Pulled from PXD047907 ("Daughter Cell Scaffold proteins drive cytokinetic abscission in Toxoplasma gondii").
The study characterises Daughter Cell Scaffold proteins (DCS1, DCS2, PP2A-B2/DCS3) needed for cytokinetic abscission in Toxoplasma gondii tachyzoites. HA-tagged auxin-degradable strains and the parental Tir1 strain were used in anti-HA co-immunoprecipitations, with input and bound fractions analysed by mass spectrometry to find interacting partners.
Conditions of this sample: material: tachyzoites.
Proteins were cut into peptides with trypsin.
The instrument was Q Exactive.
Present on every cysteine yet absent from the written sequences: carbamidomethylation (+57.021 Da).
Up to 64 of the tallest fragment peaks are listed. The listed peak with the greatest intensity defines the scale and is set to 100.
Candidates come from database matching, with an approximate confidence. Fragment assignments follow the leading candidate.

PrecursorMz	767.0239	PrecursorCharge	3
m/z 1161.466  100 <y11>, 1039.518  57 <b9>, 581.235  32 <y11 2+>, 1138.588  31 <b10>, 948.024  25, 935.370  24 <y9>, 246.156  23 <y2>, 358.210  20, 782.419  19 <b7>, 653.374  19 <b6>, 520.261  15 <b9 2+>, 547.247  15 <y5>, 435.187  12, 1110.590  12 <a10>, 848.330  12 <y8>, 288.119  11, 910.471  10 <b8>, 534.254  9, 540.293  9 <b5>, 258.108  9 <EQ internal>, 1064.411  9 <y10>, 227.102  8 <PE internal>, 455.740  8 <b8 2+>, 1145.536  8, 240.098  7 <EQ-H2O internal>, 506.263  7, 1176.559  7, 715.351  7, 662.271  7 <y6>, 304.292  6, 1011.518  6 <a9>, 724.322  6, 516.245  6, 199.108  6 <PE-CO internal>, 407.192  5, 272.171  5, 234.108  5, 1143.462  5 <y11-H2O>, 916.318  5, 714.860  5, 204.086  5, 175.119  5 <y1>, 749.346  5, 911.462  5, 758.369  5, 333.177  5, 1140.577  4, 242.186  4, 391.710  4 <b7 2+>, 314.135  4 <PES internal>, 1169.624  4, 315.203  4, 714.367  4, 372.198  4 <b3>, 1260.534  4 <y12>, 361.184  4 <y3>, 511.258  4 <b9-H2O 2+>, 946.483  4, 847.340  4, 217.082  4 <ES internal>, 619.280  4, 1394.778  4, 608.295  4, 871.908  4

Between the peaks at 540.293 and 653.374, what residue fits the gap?
With a residue mass of 113.084, leucine or isoleucine (L/I) matches the gap of 113.081.

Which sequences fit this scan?
SRQPALEQEVPESGEDGEDAR
How sure: 0.99

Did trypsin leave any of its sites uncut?
Total missed: 1 (after R2).